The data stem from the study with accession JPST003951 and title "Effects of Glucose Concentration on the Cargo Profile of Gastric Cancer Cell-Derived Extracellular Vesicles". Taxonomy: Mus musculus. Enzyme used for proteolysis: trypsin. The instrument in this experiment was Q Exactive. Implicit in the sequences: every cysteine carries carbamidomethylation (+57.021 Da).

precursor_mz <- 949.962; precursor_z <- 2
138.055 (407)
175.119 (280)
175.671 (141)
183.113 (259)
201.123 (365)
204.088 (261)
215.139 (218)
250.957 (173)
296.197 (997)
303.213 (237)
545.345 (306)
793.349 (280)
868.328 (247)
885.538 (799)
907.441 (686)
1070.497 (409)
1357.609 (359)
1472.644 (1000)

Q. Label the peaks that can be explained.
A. 175.12 is y1, 303.21 is y2, 545.35 is y4, 907.44 is y7, 1070.50 is y8, 1357.61 is y11, 1472.64 is y12, 793.35 is y13++, 201.12 is b2, 183.11 is b2-H2O, 296.20 is b3-H2O, 215.14 is int. TL

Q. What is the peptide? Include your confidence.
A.
  VTLLDGTEYSCDLEKR | 0.99

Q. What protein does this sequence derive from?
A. Band 4.1-like protein 2 (Epb41l2, O70318), residues 215 to 230.

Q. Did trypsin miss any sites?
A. 1: after K15.

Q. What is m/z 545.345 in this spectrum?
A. That peak, m/z 545.345, is y4: the last 4 residues (LEKR), charge 1+.

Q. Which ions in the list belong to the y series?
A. y1, y2, y4, y7, y8, y11, y12 and y13.